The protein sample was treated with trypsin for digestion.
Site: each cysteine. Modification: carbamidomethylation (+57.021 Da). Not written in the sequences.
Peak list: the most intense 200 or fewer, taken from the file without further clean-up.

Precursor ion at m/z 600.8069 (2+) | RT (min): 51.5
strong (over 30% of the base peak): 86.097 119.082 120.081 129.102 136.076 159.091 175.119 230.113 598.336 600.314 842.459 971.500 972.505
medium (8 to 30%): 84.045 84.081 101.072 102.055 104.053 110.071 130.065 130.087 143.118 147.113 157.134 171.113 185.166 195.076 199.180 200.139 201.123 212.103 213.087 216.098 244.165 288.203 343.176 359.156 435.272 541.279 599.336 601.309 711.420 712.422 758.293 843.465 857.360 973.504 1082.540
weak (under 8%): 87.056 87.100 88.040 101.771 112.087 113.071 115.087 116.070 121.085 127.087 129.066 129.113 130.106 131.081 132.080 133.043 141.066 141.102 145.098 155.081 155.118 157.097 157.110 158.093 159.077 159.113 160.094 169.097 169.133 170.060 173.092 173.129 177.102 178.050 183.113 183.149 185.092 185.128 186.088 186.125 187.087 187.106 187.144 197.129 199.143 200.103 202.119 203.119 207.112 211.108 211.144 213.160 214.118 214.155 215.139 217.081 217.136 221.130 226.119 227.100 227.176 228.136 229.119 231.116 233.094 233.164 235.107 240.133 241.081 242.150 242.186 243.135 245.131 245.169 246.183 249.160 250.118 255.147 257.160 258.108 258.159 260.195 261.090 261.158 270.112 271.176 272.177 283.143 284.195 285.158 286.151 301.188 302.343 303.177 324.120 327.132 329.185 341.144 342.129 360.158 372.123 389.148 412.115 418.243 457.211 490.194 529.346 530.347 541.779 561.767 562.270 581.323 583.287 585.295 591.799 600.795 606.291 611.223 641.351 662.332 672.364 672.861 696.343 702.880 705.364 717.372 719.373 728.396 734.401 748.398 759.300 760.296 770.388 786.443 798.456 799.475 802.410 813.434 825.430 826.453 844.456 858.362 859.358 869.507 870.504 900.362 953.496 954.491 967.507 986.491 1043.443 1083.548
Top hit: TQEMLYFIR [0.99]
Theoretical neutral mass: 1199.6009 Da; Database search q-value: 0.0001; Order not fixed by the main ion series: T1-Q2
Peak labels:
m/z 84.05: imm. E-H2O
m/z 86.10: imm. L/I
m/z 87.10: imm. L/I 13C
m/z 101.07: imm. Q
m/z 102.06: imm. E
m/z 104.05: imm. M
m/z 112.09: imm. R-NH3
m/z 120.08: imm. F
m/z 121.09: imm. F 13C
m/z 129.11: imm. R
m/z 136.08: imm. Y
m/z 157.11: y1-H2O
m/z 158.09: y1-NH3
m/z 175.12: y1
m/z 202.12: a2
m/z 212.10: b2-H2O
m/z 213.09: b2-NH3
m/z 217.14: internal ML-CO
m/z 230.11: b2
m/z 231.12: b2 13C
m/z 233.09: internal EM-CO
m/z 233.16: internal FI-CO
m/z 245.13: internal ML
m/z 258.11: internal QE
m/z 261.09: internal EM
m/z 261.16: internal FI
m/z 271.18: y2-NH3
m/z 288.20: y2
m/z 341.14: b3-H2O
m/z 342.13: b3-NH3
m/z 359.16: b3
m/z 360.16: b3 13C
m/z 389.15: internal QEM
m/z 418.24: y3-NH3
m/z 435.27: y3
m/z 490.19: b4
m/z 541.28: y8-H2O²⁺
m/z 541.78: y8-H2O²⁺ 13C
m/z 591.80: prec-H2O²⁺
m/z 598.34: y4
m/z 599.34: y4 13C
m/z 711.42: y5
m/z 712.42: y5 13C
m/z 825.43: y6-NH3
m/z 842.46: y6
m/z 843.47: y6 13C
m/z 953.50: y7-H2O
m/z 954.49: y7-H2O 13C
m/z 971.50: y7
m/z 972.51: y7 13C
m/z 973.50: y7 13C2
m/z 1082.54: y8-NH3
m/z 1083.55: y8-NH3 13C